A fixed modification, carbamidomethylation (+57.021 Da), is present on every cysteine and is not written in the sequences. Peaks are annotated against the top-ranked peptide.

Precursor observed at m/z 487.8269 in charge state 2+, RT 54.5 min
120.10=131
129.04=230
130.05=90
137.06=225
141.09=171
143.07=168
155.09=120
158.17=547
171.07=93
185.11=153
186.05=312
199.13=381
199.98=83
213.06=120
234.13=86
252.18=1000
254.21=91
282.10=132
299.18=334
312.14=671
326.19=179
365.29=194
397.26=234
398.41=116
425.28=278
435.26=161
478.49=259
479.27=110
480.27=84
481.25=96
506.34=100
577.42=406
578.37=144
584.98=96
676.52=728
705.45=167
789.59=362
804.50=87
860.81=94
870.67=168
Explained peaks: 155.09 (y1); 252.18 (y2); 365.29 (y3); 478.49 (y4); 577.42 (y5); 676.52 (y6); 789.59 (y7); 186.05 (b2); 299.18 (b3); 137.06 (y1-H2O); 234.13 (y2-H2O); 282.10 (b3-NH3); 705.45 (b7-H2O); 158.17 (a2); 578.37 (y5 isotope)
Top hit: NAIVVLIPK[Label:13C(6)15N(2)]
Posterior probability: 99%
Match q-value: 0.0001; Source protein: Exosome complex exonuclease RRP44 (DIS3, Q9Y2L1); Protein positions: 858-866; Organism: Homo sapiens

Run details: In terms of species, the sample is from Homo sapiens. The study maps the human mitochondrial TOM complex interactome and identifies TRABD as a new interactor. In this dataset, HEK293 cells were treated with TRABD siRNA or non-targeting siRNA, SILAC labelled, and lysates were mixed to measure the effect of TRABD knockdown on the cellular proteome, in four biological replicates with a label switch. Recorded for this sample: strain: HEK293 Flp-In T-REx; material: whole cell lysate; medium: SILAC DMEM high glucose with 10% dialyzed FBS; time: 72 h after siRNA transfection; silac mix: TRABD siRNA versus non-targeting siRNA. For digestion, trypsin was used. Fragmentation was carried out by HCD, with Orbitrap Ascend as the instrument. Expect fragment mass errors of up to 0.5 m/z.